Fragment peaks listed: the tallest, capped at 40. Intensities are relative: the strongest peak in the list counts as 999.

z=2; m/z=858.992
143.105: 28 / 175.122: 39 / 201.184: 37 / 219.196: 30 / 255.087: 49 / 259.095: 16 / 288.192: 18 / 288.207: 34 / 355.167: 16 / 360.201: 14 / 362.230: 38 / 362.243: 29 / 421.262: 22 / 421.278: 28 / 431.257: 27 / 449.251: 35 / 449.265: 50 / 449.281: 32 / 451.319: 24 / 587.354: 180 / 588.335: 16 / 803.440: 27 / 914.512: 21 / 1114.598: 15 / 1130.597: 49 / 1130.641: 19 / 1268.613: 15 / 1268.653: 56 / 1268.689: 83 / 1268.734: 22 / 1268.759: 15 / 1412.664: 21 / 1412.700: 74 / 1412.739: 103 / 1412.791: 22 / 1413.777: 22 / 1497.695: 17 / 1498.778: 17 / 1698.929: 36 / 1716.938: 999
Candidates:
#1 (+304.21)-GSPGAELVDGLEIR	high
Formula: C67[13C]7H125N20[15N]O25
Cleavages seen: 6 of 13
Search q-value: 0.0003
Order taken from the database: P3-G4, A5-D9, G10-E12
Peak identities:
175.122: y1
288.207: y2
362.230: b1
421.278: a2
431.257: b2-H2O
449.251: y8-NH3++
449.265: b2
587.354: y5
1114.598: y10
1130.597: b9
1268.689: y12
1716.938: precursor

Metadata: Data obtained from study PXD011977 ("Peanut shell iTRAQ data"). Species: Arachis hypogaea. Cleavage enzyme: trypsin. The instrument was TripleTOF 5600.